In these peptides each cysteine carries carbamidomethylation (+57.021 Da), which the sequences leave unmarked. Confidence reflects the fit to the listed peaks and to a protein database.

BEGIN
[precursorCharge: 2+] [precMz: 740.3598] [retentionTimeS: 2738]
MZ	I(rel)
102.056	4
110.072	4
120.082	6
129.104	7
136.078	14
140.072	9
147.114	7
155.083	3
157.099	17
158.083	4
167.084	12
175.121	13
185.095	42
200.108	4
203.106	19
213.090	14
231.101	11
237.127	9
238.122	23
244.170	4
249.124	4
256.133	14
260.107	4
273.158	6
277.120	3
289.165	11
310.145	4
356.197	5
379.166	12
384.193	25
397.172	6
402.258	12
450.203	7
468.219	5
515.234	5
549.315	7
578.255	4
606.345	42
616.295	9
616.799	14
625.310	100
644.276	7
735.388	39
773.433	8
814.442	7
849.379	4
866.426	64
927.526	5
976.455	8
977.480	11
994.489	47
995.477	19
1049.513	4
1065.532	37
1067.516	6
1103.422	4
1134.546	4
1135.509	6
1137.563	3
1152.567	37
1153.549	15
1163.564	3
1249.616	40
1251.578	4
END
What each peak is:
102.056 a1
120.082 immonium F
157.099 internal PS-CO
167.084 internal PS-H2O
175.121 y1
185.095 internal PS
203.106 a2
213.090 b2-H2O
231.101 b2
238.122 internal PSA-H2O
256.133 internal PSA
289.165 y2
310.145 b3-H2O
384.193 internal PSAQ
397.172 b4-H2O
468.219 b5-H2O
515.234 internal PSAQM
549.315 y4
606.345 y5
616.295 y11-H2O^2
616.799 y11-NH3^2
625.310 y11^2
644.276 internal PSAQME
735.388 y6
866.426 y7
994.489 y8
1065.532 y9
1134.546 y10-H2O
1152.567 y10
1249.616 y11
Proposed peptide: ETPSAQMEGFLNR
Conf.: 99%
Calculated mass: 1478.6824 Da | Mass error: +15.3 ppm | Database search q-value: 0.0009 | From protein: Spectrin beta chain, non-erythrocytic 1 (SPTBN1, Q01082) | Residues: 2194-2206 | Peptide ends: one end was not made by the enzyme | Order taken from the database: E1-T2, F10-L11

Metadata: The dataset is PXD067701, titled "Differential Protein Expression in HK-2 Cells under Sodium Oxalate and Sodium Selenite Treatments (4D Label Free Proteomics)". Sample species: Homo sapiens. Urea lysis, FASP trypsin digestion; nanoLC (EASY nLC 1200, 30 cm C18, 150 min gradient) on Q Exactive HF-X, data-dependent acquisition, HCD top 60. The sample: strain: HK-2; material: cells; treatment: sodium oxalate. The digest was prepared with trypsin. Frag. method: HCD.